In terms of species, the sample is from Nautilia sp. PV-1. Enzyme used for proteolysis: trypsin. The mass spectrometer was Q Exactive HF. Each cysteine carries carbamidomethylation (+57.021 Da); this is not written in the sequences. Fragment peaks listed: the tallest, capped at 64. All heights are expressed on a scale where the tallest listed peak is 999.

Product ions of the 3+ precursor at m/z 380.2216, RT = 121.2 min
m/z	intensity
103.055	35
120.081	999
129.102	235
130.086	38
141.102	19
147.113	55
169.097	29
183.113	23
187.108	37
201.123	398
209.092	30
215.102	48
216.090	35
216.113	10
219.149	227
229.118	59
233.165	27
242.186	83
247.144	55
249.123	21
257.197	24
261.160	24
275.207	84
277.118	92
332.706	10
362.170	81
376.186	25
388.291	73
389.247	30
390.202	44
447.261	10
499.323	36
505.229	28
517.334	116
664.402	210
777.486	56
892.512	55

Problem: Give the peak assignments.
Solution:
120.081 imm F
201.123 DL-CO internal
129.102 y1-H2O
219.149 a2
664.402 y5
517.334 y4
277.118 FE internal
275.207 y2
242.186 LK internal
362.170 b3
388.291 y3
229.118 DL internal
777.486 y6
147.113 y1
247.144 b2
892.512 y7
215.102 VD internal
390.202 LFE internal
130.086 y1-NH3
187.108 VD-CO internal
499.323 y4-H2O
389.247 y6 2+
505.229 DLFE internal
233.165 LF-CO internal
376.186 DLF internal
261.160 LF internal
257.197 y2-H2O
249.123 FE-CO internal
332.706 y5 2+

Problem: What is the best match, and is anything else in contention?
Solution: FVDLFELKK
Estimated confidence: 99%

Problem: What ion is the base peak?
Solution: The signal at m/z 120.081 corresponds to imm F, namely the immonium ion of phenylalanine.